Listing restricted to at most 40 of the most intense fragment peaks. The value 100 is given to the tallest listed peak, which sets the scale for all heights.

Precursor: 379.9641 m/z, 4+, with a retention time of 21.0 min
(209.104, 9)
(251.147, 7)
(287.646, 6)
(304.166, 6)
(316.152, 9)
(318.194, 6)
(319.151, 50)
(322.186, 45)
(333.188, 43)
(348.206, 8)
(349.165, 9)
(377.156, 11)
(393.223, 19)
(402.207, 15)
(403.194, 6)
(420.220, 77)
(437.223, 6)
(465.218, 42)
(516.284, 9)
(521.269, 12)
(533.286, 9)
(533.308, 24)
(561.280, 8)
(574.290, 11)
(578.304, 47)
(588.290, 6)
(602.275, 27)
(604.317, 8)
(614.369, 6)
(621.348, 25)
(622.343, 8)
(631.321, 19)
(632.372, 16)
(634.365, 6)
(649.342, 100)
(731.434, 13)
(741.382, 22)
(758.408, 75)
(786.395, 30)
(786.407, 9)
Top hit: ALHAQGAHVVLSGTR [near certain]
Monoisotopic mass: 1515.8270 Da; Error: +0.2 ppm; Bonds covered: 10 of 14
Assigned peaks: 209.10 is internal HA | 322.19 is b3 | 333.19 is y3 | 393.22 is b4 | 402.21 is y4-H2O | 403.19 is y4-NH3 | 420.22 is y4 | 516.28 is y5-NH3 | 533.31 is y5 | 561.28 is b6-NH3 | 578.30 is b6 | 614.37 is y6-H2O | 621.35 is b13 2+ | 631.32 is b7-H2O | 632.37 is y6 | 649.34 is b7 | 731.43 is y7 | 758.41 is a8 | 786.40 is b8

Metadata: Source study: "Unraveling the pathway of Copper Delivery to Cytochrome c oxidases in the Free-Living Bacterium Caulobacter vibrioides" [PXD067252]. Material from Caulobacter vibrioides NA1000 was analysed. Experimental condition: strain: NA1000; material: whole cells. The digestion used trypsin. MS used: timsTOF Pro.